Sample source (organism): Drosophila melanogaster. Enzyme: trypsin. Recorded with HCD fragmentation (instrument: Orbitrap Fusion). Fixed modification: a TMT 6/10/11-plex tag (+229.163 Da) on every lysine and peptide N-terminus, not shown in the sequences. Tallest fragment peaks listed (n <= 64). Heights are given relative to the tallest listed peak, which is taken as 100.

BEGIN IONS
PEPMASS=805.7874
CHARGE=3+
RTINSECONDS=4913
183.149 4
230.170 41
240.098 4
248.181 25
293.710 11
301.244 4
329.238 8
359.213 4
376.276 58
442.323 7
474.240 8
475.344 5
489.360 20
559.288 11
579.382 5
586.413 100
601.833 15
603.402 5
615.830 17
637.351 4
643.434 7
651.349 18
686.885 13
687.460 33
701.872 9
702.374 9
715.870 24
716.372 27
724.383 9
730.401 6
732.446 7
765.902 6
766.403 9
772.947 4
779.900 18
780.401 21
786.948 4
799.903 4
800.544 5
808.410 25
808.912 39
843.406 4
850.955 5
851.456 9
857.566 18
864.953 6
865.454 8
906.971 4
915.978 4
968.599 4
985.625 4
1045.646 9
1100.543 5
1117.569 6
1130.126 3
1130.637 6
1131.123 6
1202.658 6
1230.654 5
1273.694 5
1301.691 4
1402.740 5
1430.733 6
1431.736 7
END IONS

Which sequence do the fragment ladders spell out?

The precursor's neutral mass is 2414.340 Da, given m/z 805.7874 and charge 3+.

y series from the C-terminal end, starting value H2O + H+ (19.018):
y1 376.276: +357.258 = K(+229.16)
y2 489.360: +113.084 = L/I
y3 586.413: +97.053 = P
y4 687.460: +101.047 = T
y5 800.544: +113.084 = L/I
y6 857.566: +57.022 = G
y7 985.625: +128.059 = Q
Interval from the last y ion to the full peptide (MH+): 1429.72 = a gap, left open

b series from the N-terminal end, starting value H+ (1.007):
b1 359.213: +358.206 = E with the terminal +229.16
b2 474.240: +115.027 = D
b? 1117.569: +643.329 = a gap, left open
b? 1230.654: +113.085 = L/I
b? 1301.691: +71.037 = A
b? 1430.733: +129.042 = E

These steps get as far as ED(643.329 Da)LAEQGLTPLK, leaving the gaps open. L stands for leucine or isoleucine, which have the same mass.

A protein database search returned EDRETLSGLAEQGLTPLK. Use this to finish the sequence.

The gap of 643.329 is RETLSG, calculated 643.329.
Calculated mass 2414.342 Da; observed 2414.340 Da.

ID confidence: 99%
Marked peaks:
586.413 → y3
376.276 → y1
230.170 → intact tag
808.912 → b13²⁺+i
687.460 → y4
716.372 → b11²⁺+i
808.410 → b13²⁺
715.870 → b11²⁺
780.401 → b12²⁺+i
489.360 → y2
651.349 → b10²⁺
779.900 → b12²⁺
857.566 → y6
615.830 → b9²⁺
293.710 → y3²⁺
559.288 → b8²⁺
865.454 → b14²⁺+i
474.240 → b2
1431.736 → b11+i
1430.733 → b11
1117.569 → b8
1202.658 → a9
864.953 → b14²⁺
800.544 → y5
1100.543 → b8-NH3
1273.694 → a10
1230.654 → b9
1402.740 → a11
1301.691 → b10
843.406 → b5-NH3
968.599 → y7-NH3
799.903 → b13-NH3²⁺
359.213 → b1
985.625 → y7